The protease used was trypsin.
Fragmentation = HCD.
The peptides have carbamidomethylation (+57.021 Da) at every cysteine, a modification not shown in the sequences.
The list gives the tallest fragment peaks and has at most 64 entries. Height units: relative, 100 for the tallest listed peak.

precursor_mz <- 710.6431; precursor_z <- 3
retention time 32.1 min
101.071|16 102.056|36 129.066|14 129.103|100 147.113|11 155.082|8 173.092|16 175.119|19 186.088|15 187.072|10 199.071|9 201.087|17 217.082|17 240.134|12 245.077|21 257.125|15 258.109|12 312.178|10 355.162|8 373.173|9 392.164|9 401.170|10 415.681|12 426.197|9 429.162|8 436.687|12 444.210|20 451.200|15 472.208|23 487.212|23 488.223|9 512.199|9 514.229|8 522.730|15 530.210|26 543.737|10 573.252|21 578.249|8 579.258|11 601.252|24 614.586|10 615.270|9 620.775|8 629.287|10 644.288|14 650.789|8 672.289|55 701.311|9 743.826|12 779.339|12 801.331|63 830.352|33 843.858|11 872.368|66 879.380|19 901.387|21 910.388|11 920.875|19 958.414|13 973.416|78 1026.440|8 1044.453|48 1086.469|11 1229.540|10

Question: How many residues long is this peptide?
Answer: 20 residues in total.

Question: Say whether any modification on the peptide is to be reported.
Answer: No, none.

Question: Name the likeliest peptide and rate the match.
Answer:
  DEKAEAGEAGQATAEAECHR (99%)

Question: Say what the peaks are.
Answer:
| m/z | ion |
|---|---|
| 101.071 | immonium Q |
| 102.056 | immonium E |
| 129.066 | AG internal |
| 155.082 | AT-H2O internal |
| 173.092 | AT internal |
| 175.119 | y1 |
| 186.088 | GQ internal |
| 187.072 | GE internal |
| 201.087 | AE internal |
| 217.082 | a2 |
| 245.077 | b2 |
| 257.125 | AGQ internal |
| 258.109 | EAG internal |
| 312.178 | y2 |
| 355.162 | b3-H2O |
| 373.173 | b3 |
| 392.164 | y6-H2O 2+ |
| 401.170 | y6 2+ |
| 415.681 | b8 2+ |
| 426.197 | b4-H2O |
| 436.687 | y7 2+ |
| 444.210 | b4 |
| 451.200 | b9 2+ |
| 472.208 | y3 |
| 487.212 | y8 2+ |
| 522.730 | y9 2+ |
| 543.737 | b11 2+ |
| 573.252 | b5 |
| 578.249 | y10-NH3 2+ |
| 579.258 | b12 2+ |
| 601.252 | y4 |
| 615.270 | y11 2+ |
| 620.775 | b13-H2O 2+ |
| 629.287 | y18 3+ |
| 644.288 | b6 |
| 650.789 | y12 2+ |
| 672.289 | y5 |
| 701.311 | b7 |
| 743.826 | y14 2+ |
| 779.339 | y15 2+ |
| 801.331 | y6 |
| 830.352 | b8 |
| 843.858 | y16 2+ |
| 872.368 | y7 |
| 879.380 | y17 2+ |
| 901.387 | b9 |
| 958.414 | b10 |
| 973.416 | y8 |
| 1026.440 | y9-H2O |
| 1044.453 | y9 |
| 1086.469 | b11 |
| 1229.540 | y11 |